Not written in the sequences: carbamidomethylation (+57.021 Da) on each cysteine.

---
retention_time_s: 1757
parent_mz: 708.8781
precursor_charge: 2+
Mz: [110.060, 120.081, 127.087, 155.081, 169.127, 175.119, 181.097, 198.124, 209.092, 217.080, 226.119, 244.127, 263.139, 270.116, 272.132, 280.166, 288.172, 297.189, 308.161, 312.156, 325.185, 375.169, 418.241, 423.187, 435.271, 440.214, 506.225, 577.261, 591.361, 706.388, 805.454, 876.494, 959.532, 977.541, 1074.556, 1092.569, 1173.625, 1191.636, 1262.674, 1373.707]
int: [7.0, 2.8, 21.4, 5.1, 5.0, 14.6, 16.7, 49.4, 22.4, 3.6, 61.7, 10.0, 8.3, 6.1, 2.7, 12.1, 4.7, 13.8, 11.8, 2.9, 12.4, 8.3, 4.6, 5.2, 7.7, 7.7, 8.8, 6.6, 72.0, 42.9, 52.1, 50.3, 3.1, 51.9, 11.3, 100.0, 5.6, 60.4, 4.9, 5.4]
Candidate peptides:
1. (+26)-QAVDTAVDGVFIR, probability 80%
Assigned peaks: 120.08 (F immonium), 127.09 (a1), 155.08 (b1), 175.12 (y1), 198.12 (a2), 209.09 (b2-NH3), 217.08 (internal DT), 226.12 (b2), 297.19 (a3), 308.16 (b3-NH3), 325.19 (b3), 418.24 (y3-NH3), 423.19 (b4-NH3), 435.27 (y3), 440.21 (b4), 591.36 (y5), 706.39 (y6), 805.45 (y7), 876.49 (y8), 959.53 (y9-H2O), 977.54 (y9), 1074.56 (y10-H2O), 1092.57 (y10), 1173.63 (y11-H2O), 1191.64 (y11), 1262.67 (y12)

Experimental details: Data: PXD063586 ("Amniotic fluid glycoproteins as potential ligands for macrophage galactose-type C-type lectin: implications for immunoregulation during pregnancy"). Biological source: Homo sapiens. Sample details: material: amniotic fluid. Digested with trypsin. The data come from Orbitrap Exploris 480.